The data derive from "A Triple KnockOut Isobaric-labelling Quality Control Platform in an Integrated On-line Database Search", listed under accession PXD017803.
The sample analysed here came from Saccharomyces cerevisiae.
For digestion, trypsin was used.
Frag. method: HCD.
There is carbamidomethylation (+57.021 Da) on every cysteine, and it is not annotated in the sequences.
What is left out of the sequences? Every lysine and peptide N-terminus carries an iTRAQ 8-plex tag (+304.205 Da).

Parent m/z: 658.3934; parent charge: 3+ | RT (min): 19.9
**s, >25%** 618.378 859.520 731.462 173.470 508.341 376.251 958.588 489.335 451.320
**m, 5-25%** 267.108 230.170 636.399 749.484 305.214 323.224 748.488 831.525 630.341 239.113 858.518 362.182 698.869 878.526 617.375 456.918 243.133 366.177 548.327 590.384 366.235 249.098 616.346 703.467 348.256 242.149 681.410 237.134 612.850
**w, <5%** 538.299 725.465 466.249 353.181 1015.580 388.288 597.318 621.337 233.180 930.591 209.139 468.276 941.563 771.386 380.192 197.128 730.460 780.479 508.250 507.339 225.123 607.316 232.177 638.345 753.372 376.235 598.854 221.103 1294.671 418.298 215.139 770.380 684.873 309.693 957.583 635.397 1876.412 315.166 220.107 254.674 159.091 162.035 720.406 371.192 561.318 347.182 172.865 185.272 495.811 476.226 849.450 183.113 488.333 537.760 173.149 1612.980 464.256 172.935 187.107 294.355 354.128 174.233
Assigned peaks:
451.32  y1
508.34  y2
254.67  y2++
636.40  y3
749.48  y4
878.53  y5
1015.58  y6
376.25  b1
489.34  b2
618.38  b3
731.46  b4
859.52  b5
958.59  b6
548.33  b7++
612.85  b8++
941.56  b6-NH3
348.26  a1
590.38  a3
703.47  a4
831.53  a5
930.59  a6
209.14  internal VH-CO
215.14  internal LE-CO
225.12  internal LE-H2O
237.13  internal VH
239.11  internal HE-CO
242.15  internal LQ
243.13  internal LE
249.10  internal HE-H2O
267.11  internal HE
353.18  internal ELQ-H2O
362.18  internal HEI-H2O
366.18  internal VHE
371.19  internal ELQ
380.19  internal HEI
508.25  internal HEIQ
305.21  intact tag
Best hit: ALELQVHEIQGK - secure
Modified residues: only the fixed ones
Precursor error: +0.9 ppm
Cleavages seen: 11 of 11
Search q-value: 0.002
Protein: Protoplast secreted protein 2 (PST2, Q12335)
Position in protein: 178-189
Measured neutral mass: 1972.158 Da
Termini: one end was not made by the enzyme
Residues whose order the peaks leave open: none